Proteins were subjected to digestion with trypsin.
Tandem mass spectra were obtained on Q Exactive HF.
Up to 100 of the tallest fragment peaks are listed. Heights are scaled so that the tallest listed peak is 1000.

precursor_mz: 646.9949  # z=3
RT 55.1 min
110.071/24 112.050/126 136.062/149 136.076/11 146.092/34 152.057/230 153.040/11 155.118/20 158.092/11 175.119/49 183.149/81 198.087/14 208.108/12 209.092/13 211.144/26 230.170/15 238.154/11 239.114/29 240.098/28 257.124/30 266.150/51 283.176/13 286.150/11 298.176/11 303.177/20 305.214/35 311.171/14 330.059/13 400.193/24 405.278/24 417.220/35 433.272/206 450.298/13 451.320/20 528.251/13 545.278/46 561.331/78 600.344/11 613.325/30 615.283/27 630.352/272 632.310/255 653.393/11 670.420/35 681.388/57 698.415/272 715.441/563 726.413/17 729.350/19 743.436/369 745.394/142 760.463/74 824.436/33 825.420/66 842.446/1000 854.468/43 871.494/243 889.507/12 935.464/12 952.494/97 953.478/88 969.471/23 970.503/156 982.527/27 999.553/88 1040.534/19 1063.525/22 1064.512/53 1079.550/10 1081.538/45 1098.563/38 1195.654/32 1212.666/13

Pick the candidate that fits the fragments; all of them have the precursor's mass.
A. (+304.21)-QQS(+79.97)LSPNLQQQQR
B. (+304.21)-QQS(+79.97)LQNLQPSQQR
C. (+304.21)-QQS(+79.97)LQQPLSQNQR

Final answer: C, (+304.21)-QQS(+79.97)LQQPLSQNQR. The number of matched b and y ions is 5 for A, 7 for B and 12 for C.

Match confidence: 99%
Peak labels: y(1) at 175.119, y(2) at 303.177, y(3) at 417.220, y(4) at 545.278, y(5) at 632.310, y(6) at 745.394, y(7) at 842.446, y(8) at 970.503, y(9) at 1098.563, b(1) at 433.272, b(2) at 561.331, b(5) at 969.471, y(1)-NH3 at 158.092, y(2)-NH3 at 286.150, y(3)-NH3 at 400.193, y(4)-NH3 at 528.251, y(5)-NH3 at 615.283, y(7)-H2O at 824.436, y(7)-NH3 at 825.420, y(8)-H2O at 952.494, y(8)-NH3 at 953.478, y(9)-NH3 at 1081.538, b(3)-H3PO4 at 630.352, b(4)-H3PO4 at 743.436, b(5)-H3PO4 at 871.494, b(6)-H3PO4 at 999.553, a(1) at 405.278, PL-CO internal at 183.149, PL internal at 211.144, QQ internal at 257.124, PLS internal at 298.176, cleaved tag at 305.214